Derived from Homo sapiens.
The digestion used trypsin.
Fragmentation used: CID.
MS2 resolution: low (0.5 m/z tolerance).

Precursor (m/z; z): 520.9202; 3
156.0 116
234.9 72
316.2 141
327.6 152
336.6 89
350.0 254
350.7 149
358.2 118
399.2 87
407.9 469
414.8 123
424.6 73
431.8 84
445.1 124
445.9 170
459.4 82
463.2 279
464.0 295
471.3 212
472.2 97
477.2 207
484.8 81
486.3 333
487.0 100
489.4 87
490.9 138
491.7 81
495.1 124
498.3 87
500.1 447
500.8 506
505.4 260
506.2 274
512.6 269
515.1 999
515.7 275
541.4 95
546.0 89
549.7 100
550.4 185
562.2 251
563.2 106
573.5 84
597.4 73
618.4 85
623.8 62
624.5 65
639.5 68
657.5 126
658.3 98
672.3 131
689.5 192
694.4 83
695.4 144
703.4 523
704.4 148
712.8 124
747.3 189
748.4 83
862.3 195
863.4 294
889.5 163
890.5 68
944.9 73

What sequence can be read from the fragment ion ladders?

The precursor has m/z 520.9202 and charge 3+, which gives a neutral mass of 1559.739 Da.

y series | from C-terminus | start H2O + H+ (19.018):
y1 156.0: +137.0 = H
y2 316.2: +160.2 = C(+57.02)
y3 463.2: +147.0 = F
y4 562.2: +99.0 = V
How far from the last y ion to MH+? 998.5 = a stretch that the mass alone does not identify

Here is the b series, read from the N-terminus and starting from a proton (1.007):
b1 358.2: +357.2 = Q with the terminal +229.16
b2 471.3: +113.1 = L/I
b3 618.4: +147.1 = F
b4 747.3: +128.9 = E
b5 862.3: +115.0 = D

Given the precursor mass, the b ion at 862.3 and the y ion at 562.2 break bonds that are 137.3 apart: H

The match is [TMT6plex]-QIFEDHVFC[Carbamidomethyl]H (calculated mass 1559.739 Da). The masses do not tell L from I, so that choice is not read from the ladders.

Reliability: near certain, 99%
Annotated peaks:
156.0	y1
316.2	y2
463.2	y3
562.2	y4
407.9	y6^2+
546.0	y8^2+
358.2	b1
471.3	b2
618.4	b3
747.3	b4
862.3	b5
431.8	b5^2+
500.1	b6^2+
549.7	b7^2+
623.8	b8^2+
703.4	b9^2+
445.1	y3-H2O
515.1	precursor-H2O^3+
563.2	y4 13C
748.4	b4 13C